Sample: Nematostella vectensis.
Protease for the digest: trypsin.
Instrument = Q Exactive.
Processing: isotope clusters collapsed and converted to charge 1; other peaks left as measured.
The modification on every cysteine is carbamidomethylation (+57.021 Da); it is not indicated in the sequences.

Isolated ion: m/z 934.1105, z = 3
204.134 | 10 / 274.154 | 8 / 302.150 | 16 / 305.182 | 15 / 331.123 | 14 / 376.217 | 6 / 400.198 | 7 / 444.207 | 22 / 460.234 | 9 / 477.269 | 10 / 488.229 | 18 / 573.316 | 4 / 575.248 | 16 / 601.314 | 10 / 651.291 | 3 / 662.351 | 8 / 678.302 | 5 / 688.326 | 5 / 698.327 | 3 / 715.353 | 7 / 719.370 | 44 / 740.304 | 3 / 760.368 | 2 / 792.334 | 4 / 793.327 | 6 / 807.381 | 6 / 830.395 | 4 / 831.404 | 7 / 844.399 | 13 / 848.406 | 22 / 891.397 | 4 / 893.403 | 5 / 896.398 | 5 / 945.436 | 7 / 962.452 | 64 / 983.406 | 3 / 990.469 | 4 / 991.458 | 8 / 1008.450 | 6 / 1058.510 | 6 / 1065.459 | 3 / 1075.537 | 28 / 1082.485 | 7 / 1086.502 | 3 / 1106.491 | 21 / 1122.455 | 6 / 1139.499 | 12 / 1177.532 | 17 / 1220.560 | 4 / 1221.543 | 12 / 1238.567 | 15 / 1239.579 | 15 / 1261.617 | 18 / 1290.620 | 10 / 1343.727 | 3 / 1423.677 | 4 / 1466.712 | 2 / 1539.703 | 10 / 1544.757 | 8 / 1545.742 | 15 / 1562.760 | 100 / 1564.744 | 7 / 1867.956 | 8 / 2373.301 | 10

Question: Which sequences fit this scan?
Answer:
  GVWGPYFSNMVPGFWLNEGGQTATGK | secure

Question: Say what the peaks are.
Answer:
y2: 204.13
internal PGF: 302.15
y3: 305.18
y4: 376.22
b4: 400.20
y5-NH3: 460.23
y5: 477.27
internal PGFW: 488.23
internal PGFWL: 601.31
y7: 662.35
internal PGFWLN: 715.35
y8: 719.37
internal PYFSNM: 740.30
b7: 807.38
y9-H2O: 830.40
y9: 848.41
y10-NH3: 945.44
y10: 962.45
b9: 1008.45
y11-NH3: 1058.51
y11: 1075.54
b10: 1139.50
b11-H2O: 1220.56
b11-NH3: 1221.54
b11: 1238.57
b11 isotope: 1239.58
y12: 1261.62
b14: 1539.70
y15-H2O: 1544.76
y15-NH3: 1545.74
y15: 1562.76

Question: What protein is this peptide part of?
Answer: FGGY carbohydrate kinase domain-containing protein (NEMVEDRAFT_v1g199753, A7RNK8), residues 313 to 338.

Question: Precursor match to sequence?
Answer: Referenced to the computed m/z of 934.1111, the error is -0.7 ppm.

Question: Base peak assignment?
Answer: The peak at m/z 1562.760 is assigned to y15, which represents the last 15 residues (PGFWLNEGGQTATGK), charge 1+.

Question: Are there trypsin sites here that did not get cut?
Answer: The peptide contains none.